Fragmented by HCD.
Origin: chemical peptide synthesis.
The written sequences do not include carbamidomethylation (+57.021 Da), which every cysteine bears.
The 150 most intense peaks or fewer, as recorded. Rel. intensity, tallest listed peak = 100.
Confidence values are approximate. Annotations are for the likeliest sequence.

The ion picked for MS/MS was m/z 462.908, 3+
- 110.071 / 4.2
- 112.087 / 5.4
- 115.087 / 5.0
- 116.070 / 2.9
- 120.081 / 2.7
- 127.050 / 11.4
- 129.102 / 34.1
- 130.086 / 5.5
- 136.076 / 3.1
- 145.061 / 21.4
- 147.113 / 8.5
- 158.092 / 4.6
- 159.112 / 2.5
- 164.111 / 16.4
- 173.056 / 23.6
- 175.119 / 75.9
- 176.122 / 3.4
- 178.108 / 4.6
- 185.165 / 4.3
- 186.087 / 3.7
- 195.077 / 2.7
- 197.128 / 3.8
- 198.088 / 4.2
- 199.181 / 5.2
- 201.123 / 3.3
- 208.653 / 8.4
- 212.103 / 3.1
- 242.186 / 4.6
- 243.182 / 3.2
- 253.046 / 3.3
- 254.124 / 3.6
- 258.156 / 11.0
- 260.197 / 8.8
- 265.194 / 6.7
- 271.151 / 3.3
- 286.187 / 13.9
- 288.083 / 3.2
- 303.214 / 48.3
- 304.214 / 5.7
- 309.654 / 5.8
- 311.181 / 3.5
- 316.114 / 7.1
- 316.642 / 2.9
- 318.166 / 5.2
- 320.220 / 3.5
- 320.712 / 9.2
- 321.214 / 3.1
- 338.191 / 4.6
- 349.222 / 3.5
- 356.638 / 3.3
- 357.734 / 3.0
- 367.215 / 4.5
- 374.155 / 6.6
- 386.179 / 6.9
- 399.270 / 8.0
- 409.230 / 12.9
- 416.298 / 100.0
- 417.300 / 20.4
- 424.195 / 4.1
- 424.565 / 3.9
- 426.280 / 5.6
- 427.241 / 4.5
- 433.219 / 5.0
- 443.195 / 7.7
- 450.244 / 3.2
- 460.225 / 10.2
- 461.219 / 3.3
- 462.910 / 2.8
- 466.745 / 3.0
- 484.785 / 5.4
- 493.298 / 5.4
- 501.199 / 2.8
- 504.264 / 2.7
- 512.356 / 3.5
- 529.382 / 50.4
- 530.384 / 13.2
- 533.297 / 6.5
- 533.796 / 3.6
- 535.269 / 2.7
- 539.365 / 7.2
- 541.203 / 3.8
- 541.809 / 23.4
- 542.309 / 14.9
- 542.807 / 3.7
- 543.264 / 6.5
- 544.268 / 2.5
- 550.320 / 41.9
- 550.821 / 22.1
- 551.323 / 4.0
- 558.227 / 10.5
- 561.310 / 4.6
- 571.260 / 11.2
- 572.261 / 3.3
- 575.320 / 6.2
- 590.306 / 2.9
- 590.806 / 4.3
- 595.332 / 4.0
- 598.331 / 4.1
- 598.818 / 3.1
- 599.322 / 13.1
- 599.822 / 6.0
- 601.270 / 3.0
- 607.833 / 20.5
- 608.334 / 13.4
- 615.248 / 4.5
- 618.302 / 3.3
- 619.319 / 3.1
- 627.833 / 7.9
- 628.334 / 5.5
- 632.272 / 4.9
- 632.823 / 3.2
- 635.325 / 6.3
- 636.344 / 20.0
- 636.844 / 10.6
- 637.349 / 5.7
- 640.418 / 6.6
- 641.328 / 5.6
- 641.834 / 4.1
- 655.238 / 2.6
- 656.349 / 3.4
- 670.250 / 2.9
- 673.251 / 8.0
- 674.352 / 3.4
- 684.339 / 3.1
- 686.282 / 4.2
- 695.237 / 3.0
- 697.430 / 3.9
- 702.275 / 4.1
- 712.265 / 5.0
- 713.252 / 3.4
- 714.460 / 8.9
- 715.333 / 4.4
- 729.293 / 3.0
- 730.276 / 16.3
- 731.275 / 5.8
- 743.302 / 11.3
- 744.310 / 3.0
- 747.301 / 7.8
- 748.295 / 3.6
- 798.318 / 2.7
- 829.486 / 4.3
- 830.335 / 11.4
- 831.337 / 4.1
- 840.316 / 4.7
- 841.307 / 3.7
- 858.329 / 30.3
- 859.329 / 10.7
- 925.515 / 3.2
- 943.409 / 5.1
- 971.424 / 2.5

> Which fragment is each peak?
y1 +R: 175.119
y2 +K: 303.214
y3 +I: 416.298
y3^2: 208.653
y4 +I: 529.382
y4^2: 265.194
y6 +GQ: 714.460
y6^2: 357.734
y7 +D: 829.486
y8^2 +R: 493.298
y9^2 +N: 550.320
y9^3: 367.215
y10^2 +D: 607.833
y11^2 +G: 636.344
y11^3: 424.565
b2 +DG: 173.056
b3 +D: 288.083
b5 +NR: 558.227
b6 +D: 673.251
b7 +G: 730.276
b8 +Q: 858.329
b9 +I: 971.424
y1-NH3: 158.092
y2-NH3: 286.187
y3-NH3: 399.270
y4-NH3: 512.356
y5-NH3: 640.418
y5-NH3^2: 320.712
y6-NH3: 697.430
y6-NH3^2: 349.222
y8-NH3^2: 484.785
y9-NH3^2: 541.809
y10-NH3^2: 599.322
y11-NH3^2: 627.833
b5-NH3: 541.203
b6-H2O: 655.238
b7-H2O: 712.265
b7-NH3: 713.252
b7-H2O^2: 356.638
b8-H2O: 840.316
b8-NH3: 841.307
a2: 145.061
a7: 702.275
a8: 830.335
prec^3: 462.910
int GQ: 186.087
int IK: 242.186
int NR: 271.151
int DNR: 386.179
immonium R-NH3: 112.087
y1 iso1: 176.122
y2 iso1: 304.214
y5-NH3^2 iso1: 321.214
y3 iso1: 417.300
y4 iso1: 530.384
y9-NH3^2 iso1: 542.309
y9-NH3^2 iso2: 542.807
y9^2 iso1: 550.821
y9^2 iso2: 551.323
y10-NH3^2 iso1: 599.822
y10^2 iso1: 608.334
y11-NH3^2 iso1: 628.334
y11^2 iso1: 636.844
y11^2 iso2: 637.349
b7 iso1: 731.275
a8 iso1: 831.337
b8 iso1: 859.329

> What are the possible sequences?
DGDNRDGQIIKR
Conf.: firm